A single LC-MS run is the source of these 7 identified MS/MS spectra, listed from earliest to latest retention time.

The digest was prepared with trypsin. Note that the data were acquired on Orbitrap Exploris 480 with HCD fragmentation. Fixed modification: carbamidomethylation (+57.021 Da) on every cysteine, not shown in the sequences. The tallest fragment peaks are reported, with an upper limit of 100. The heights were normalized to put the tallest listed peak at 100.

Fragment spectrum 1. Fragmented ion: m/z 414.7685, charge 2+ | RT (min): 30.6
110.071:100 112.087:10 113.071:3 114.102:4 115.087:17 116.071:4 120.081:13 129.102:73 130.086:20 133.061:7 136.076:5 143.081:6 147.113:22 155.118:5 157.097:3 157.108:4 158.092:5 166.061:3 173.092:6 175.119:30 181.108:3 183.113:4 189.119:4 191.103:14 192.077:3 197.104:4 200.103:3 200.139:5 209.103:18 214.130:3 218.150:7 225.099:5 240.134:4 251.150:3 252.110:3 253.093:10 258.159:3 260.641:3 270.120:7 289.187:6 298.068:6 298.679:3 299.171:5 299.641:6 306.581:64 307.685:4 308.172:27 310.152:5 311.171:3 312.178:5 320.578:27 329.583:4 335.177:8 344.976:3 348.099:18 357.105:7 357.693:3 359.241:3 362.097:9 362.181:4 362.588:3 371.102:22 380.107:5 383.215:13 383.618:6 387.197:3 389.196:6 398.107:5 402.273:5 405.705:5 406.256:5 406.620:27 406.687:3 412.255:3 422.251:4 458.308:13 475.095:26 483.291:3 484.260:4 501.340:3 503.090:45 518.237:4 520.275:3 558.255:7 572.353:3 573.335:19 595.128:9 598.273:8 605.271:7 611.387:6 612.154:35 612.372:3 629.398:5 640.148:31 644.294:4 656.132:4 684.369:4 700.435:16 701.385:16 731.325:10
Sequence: KAQVLAAK (90%)
Order taken from the database: none
Assigned peaks: 129.102: y1-H2O+; 130.086: y1-NH3+; 147.113: y1+; 183.113: b2-NH3+; 200.139: b2+; 218.150: y2+; 289.187: y3+; 311.171: b3-NH3+; 402.273: y4+; 406.256: prec-NH3++; 501.340: y5+; 611.387: b6+; 612.372: y6-NH3+; 629.398: y6+; 700.435: y7+

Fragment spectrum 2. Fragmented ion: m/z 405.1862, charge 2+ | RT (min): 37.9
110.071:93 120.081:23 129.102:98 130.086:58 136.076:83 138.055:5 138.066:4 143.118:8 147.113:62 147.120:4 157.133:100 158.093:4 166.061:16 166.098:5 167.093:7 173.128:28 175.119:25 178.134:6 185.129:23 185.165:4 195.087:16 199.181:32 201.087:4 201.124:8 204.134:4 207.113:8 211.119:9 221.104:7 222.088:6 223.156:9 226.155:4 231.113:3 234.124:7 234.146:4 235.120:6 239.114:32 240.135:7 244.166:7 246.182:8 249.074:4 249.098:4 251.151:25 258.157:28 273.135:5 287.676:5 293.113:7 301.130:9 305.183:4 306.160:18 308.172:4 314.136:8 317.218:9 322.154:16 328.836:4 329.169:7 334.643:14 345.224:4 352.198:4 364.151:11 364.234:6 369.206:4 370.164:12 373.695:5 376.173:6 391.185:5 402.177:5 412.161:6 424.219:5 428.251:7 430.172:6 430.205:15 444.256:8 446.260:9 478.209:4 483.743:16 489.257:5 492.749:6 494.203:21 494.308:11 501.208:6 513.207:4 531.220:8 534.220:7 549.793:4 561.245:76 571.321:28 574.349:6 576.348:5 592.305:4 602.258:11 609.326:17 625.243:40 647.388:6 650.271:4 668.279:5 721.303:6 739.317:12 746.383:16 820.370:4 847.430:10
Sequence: AIMGDM(+15.99)R (85%)
Order taken from the database: A1-I2, G4-D5
Assigned peaks: 157.133: a2+; 158.093: y1-NH3+; 175.119: y1+; 185.129: b2+; 258.157: y2-CH4SO+; 322.154: y2+; 430.205: y4-CH4SO+; 494.203: y4+; 561.245: y5-CH4SO+; 625.243: y5+; 721.303: y6-NH3+

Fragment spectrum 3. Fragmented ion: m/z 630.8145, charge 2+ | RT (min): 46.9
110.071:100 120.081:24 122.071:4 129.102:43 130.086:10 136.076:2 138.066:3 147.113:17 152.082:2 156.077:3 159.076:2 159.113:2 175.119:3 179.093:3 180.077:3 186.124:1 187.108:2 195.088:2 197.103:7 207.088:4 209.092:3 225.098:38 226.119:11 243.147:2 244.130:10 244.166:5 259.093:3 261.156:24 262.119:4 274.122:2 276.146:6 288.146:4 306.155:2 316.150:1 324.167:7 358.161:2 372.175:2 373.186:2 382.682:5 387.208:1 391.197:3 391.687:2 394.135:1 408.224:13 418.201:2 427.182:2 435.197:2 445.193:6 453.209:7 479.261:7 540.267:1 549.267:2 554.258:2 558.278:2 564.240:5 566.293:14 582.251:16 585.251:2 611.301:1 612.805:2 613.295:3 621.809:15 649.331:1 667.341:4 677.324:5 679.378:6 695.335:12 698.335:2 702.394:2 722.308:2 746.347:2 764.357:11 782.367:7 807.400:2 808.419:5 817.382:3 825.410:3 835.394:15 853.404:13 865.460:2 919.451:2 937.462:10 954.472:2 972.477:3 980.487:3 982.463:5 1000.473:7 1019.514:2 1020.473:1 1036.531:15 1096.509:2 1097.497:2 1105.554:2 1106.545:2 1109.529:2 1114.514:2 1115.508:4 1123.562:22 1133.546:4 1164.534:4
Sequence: HSVEEISAFNK (99%)
Order taken from the database: none
Assigned peaks: 110.071: Imm-H; 120.081: Imm-F; 129.102: y1-H2O+; 130.086: y1-NH3+; 147.113: y1+; 159.076: internal SA; 159.113: internal SV-CO; 187.108: internal SV; 197.103: a2+; 207.088: b2-H2O+; 225.098: b2+; 243.147: y2-H2O+; 244.130: y2-NH3+; 259.093: internal EE; 261.156: y2+; 262.119: internal FN; 306.155: b3-H2O+; 316.150: internal SVE; 324.167: b3+; 358.161: internal VEE; 372.175: internal EEI; 382.682: b7-H2O++; 391.197: y3-NH3+; 391.687: b7++; 408.224: y3+; 418.201: b8-H2O++; 435.197: b4-H2O+; 445.193: internal SVEE; 453.209: b4+; 479.261: y4+; 549.267: y5-NH3+; 554.258: a5+; 564.240: b5-H2O+; 566.293: y5+; 582.251: b5+; 621.809: prec-H2O++; 667.341: a6+; 677.324: b6-H2O+; 679.378: y6+; 695.335: b6+; 764.357: b7-H2O+; 782.367: b7+; 808.419: y7+; 825.410: a8+; 835.394: b8-H2O+; 853.404: b8+; 919.451: y8-H2O+; 937.462: y8+; 972.477: a9+; 982.463: b9-H2O+; 1000.473: b9+; 1036.531: y9+; 1096.509: b10-H2O+; 1097.497: b10-NH3+; 1105.554: y10-H2O+; 1106.545: y10-NH3+; 1114.514: b10+; 1123.562: y10+

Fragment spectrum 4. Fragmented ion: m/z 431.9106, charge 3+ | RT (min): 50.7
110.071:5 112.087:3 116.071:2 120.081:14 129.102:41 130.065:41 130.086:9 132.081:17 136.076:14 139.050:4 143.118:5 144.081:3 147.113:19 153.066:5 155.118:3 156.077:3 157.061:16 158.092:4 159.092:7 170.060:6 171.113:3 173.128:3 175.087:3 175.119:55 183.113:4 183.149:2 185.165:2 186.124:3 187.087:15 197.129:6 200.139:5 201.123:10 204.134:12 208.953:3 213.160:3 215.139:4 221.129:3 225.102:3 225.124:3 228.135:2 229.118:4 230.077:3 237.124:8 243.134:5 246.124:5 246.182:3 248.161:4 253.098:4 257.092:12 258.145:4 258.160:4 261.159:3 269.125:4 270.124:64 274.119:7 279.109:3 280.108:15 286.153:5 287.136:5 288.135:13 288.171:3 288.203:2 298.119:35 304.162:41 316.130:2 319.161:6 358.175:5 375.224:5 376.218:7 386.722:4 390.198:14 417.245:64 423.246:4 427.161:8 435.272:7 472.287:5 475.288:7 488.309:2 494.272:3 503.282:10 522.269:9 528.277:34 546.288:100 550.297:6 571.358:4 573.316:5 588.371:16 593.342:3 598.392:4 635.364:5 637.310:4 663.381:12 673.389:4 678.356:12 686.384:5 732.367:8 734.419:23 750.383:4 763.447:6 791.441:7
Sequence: TRYTVGLIADGK (90%)
Order taken from the database: T1-T4
Assigned peaks: 112.087: Imm-R-NH3; 129.102: y1-H2O+; 130.086: y1-NH3+; 136.076: Imm-Y; 147.113: y1+; 186.124: y2-H2O+; 187.087: y4-NH3++; 204.134: y2+; 319.161: y3+; 390.198: y4+; 494.272: a4+; 503.282: y5+; 522.269: b4+; 673.389: y7+; 678.356: b6+; 763.447: a7+; 791.441: b7+

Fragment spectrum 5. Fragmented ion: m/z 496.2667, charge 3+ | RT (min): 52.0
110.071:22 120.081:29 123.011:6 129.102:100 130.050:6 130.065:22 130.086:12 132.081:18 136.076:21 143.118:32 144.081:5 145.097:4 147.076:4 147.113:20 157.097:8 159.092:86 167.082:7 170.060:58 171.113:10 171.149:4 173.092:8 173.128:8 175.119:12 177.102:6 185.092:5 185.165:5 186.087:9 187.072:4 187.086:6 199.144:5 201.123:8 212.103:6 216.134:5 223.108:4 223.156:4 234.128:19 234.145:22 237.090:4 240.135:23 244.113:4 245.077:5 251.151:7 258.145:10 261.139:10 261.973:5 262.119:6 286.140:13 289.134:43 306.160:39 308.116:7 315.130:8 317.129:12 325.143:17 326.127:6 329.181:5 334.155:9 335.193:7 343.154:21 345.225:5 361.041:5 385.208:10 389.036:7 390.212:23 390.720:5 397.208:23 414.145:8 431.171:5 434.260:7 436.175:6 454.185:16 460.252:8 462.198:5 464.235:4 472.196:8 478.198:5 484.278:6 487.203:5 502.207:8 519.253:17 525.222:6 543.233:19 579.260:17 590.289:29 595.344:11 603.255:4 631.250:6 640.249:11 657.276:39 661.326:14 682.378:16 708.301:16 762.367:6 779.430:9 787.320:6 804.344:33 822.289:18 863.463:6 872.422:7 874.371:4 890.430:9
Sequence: VGEVVIGATAAEGGTR (99%)
Order taken from the database: V1-G2, G7-T9, G13-T15
Assigned peaks: 129.102: a2+; 157.097: b2+; 175.119: y1+; 258.145: a3+; 286.140: b3+; 385.208: b4+; 390.212: y4+; 484.278: b5+; 519.253: y5+; 590.289: y6+; 661.326: y7+; 872.422: y10-H2O+; 890.430: y10+

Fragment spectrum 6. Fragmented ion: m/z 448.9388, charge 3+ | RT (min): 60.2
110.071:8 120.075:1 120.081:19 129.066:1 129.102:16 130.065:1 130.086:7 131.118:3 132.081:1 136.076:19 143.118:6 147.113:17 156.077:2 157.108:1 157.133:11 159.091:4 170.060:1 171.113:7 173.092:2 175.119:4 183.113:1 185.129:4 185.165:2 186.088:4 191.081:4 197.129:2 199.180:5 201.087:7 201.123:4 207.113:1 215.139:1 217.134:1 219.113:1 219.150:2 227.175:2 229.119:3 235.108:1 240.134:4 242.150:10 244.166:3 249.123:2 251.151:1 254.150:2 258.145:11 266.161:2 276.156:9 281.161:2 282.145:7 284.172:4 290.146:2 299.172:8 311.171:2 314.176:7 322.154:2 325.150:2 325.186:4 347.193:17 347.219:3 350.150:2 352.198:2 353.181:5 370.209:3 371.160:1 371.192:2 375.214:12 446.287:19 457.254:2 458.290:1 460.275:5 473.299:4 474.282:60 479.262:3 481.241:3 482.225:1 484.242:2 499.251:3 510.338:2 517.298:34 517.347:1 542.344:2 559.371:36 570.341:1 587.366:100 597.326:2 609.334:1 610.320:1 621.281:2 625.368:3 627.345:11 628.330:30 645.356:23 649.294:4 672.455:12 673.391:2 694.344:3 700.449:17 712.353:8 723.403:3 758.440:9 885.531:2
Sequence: RFAVLIQGLAEK (99%)
Order taken from the database: R1-A3
Assigned peaks: 120.081: Imm-F; 129.102: y1-H2O+; 130.086: y1-NH3+; 143.118: internal AV-CO; 147.113: y1+; 157.133: internal LA-CO; 171.113: internal AV; 173.092: internal AE-CO; 185.129: internal LA; 186.088: internal QG; 199.180: internal LI-CO; 201.087: internal AE; 219.113: internal FA; 227.175: internal LI; 242.150: internal IQ; 258.145: y2-H2O+; 276.156: y2+; 299.172: internal IQG; 314.176: y6-H2O++; 347.193: y3+; 347.219: a3+; 370.209: internal QGLA; 371.192: internal GLAE; 375.214: b3+; 446.287: a4+; 457.254: b4-NH3+; 460.275: y4+; 474.282: b4+; 517.298: y5+; 559.371: a5+; 570.341: b5-NH3+; 587.366: b5+; 627.345: y6-H2O+; 628.330: y6-NH3+; 645.356: y6+; 672.455: a6+; 700.449: b6+; 758.440: y7+; 885.531: b8+

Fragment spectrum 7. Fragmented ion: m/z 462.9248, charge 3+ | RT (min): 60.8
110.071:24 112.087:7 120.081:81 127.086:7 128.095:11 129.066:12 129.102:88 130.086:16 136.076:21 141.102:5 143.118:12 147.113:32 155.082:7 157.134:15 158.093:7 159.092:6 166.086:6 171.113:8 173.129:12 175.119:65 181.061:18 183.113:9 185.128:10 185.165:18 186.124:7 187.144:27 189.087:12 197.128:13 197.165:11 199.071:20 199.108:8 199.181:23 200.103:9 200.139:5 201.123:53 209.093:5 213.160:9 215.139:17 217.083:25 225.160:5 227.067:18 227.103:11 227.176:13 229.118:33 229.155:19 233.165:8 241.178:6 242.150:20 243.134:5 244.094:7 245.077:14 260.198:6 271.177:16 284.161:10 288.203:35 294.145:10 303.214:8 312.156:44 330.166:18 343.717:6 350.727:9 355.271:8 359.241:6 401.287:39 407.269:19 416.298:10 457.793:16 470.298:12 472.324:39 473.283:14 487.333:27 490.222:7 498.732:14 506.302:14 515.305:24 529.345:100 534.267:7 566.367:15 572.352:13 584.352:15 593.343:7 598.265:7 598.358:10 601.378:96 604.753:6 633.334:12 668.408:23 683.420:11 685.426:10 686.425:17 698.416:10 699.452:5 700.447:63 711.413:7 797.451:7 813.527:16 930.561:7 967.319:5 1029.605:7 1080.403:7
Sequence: EDIDTLVNAIRK (99%)
Order taken from the database: E1-D2
Assigned peaks: 112.087: Imm-R-NH3; 129.102: y1-H2O+; 130.086: y1-NH3+; 147.113: y1+; 200.139: y3-NH3++; 217.083: a2+; 227.067: b2-H2O+; 245.077: b2+; 303.214: y2+; 330.166: a3+; 350.727: y6++; 407.269: y7++; 416.298: y3+; 457.793: y8++; 487.333: y4+; 506.302: y9-H2O++; 515.305: y9++; 584.352: y5-NH3+; 601.378: y5+; 683.420: y6-NH3+; 700.447: y6+; 813.527: y7+; 1029.605: y9+